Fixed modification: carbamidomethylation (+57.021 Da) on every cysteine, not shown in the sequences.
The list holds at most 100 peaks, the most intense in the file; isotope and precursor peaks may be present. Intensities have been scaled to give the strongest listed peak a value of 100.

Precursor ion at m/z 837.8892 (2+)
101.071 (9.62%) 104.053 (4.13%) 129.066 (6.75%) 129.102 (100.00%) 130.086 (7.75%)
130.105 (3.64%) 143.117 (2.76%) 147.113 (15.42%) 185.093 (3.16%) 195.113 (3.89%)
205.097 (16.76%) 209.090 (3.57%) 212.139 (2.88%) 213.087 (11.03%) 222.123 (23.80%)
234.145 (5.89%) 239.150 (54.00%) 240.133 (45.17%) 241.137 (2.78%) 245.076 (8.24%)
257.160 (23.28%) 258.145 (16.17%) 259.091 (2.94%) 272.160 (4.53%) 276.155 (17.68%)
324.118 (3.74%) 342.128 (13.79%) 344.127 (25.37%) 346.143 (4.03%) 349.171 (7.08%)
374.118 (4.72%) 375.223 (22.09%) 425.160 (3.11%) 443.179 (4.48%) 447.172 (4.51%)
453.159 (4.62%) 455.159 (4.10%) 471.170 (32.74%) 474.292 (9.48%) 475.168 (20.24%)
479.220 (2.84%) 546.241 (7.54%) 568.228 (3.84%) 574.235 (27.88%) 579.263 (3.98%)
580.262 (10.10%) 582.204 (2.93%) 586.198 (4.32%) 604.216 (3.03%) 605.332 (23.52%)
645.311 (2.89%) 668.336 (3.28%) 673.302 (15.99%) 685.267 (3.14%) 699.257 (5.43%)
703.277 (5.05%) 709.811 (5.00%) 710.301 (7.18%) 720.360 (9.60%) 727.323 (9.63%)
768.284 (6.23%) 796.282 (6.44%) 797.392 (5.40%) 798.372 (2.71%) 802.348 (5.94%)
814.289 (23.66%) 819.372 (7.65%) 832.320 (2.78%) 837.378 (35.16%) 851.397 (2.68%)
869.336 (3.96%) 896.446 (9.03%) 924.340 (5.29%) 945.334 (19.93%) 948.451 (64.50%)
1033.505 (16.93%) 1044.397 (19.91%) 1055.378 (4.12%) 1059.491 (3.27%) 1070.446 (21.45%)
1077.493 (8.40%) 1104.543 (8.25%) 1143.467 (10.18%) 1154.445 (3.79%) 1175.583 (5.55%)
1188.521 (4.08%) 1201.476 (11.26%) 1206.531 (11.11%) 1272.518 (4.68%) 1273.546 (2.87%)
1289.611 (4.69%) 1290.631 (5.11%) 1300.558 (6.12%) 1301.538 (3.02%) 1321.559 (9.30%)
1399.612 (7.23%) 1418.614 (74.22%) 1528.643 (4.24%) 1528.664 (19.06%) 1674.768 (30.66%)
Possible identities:
- KQPDEEPMDMVVEK, 0.99
Error: -0.1 ppm; Precursor neutral mass: 1673.764 Da; Order not fixed by the main ion series: K1-Q2
Ions assigned: 147.113 (y1), 276.155 (y2), 375.223 (y3), 474.292 (y4), 605.332 (y5), 720.360 (y6), 851.397 (y7), 948.451 (y8), 1077.493 (y9), 1206.531 (y10), 1321.559 (y11), 1418.614 (y12), 709.811 (y12++), 257.160 (b2), 727.323 (b6), 1070.446 (b9), 1201.476 (b10), 1300.558 (b11), 1399.612 (b12), 1528.664 (b13), 129.102 (y1-H2O), 130.086 (y1-NH3), 258.145 (y2-H2O), 1059.491 (y9-H2O), 1188.521 (y10-H2O), 239.150 (b2-H2O), 240.133 (b2-NH3), 710.301 (b6-NH3), 1674.768 (precursor), 185.093 (PD-CO internal), 213.087 (PD internal), 245.076 (DE internal), 259.091 (EE internal), 324.118 (PDE-H2O internal), 342.128 (PDE internal), 344.127 (PMD internal), 346.143 (DMV internal), 374.118 (DEE internal), 471.170 (PDEE internal), 475.168 (PMDM internal), 574.235 (PMDMV internal), 673.302 (PMDMVV internal), 101.071 (Imm-Q), 104.053 (Imm-M), 130.105 (y1-H2O iso1), 241.137 (b2-NH3 iso1)

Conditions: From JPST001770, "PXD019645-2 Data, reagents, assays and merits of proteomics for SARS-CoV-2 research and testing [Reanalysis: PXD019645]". Proteins were subjected to digestion with trypsin. Analysis was carried out on Orbitrap Fusion Lumos.